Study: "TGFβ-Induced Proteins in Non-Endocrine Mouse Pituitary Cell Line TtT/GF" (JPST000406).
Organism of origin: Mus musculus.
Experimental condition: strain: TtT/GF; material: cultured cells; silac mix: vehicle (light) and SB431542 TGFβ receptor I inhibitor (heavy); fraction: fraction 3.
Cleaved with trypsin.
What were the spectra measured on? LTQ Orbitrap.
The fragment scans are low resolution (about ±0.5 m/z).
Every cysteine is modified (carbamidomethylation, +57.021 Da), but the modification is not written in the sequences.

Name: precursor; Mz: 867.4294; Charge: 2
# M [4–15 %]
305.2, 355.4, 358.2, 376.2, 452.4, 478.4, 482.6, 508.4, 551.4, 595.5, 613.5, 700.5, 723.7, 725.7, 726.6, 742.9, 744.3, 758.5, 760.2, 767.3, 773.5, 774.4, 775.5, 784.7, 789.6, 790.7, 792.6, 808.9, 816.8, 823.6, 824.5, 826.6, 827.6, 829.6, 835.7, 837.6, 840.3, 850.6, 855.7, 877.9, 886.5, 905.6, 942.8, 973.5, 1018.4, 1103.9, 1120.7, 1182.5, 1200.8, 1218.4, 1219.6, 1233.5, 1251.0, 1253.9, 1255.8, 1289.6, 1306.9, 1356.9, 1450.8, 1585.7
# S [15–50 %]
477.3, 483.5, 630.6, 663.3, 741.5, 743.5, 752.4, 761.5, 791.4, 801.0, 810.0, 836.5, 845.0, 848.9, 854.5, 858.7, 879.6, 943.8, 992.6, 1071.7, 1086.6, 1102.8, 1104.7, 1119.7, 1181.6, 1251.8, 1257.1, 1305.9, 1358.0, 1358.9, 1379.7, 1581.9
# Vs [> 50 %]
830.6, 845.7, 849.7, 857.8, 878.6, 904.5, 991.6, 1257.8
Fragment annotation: y3 (355.4), y4 (483.5), y5 (630.6), y6 (743.5), y7 (830.6), y8 (943.8), y9 (1071.7), y10 (1200.8), y11 (1257.8), y12 (1358.9), y13^2 (761.5), b3 (376.2), b4 (477.3), b6 (663.3), b7 (791.4), b8 (904.5), b9 (991.6), b10 (1104.7), b11 (1251.8), b12 (1379.7), b13 (1450.8), b14 (1581.9), b3-H2O (358.2), b7-H2O (773.5), b7-NH3 (774.4), b8-H2O (886.5), b9-H2O (973.5), b10-H2O (1086.6), b4+i (478.4), b7-NH3+i (775.5), b7+i (792.6), b8+i (905.6), b9+i (992.6)
Peptide matches:
1. DPYTGEQISLFQAMK[+6.0201] 99%
Modifications: a heavy SILAC label on K15 | Formula: C71[13C]6H118N18O25S | Theoretical neutral mass: 1732.8438 Da | Precursor error: +0.3 ppm | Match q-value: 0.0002 | Protein match: Plectin (Plec, Q9QXS1) | Organism: Mus musculus | Observed mass: 1732.844 Da | Order not fixed by the main ion series: D1-P2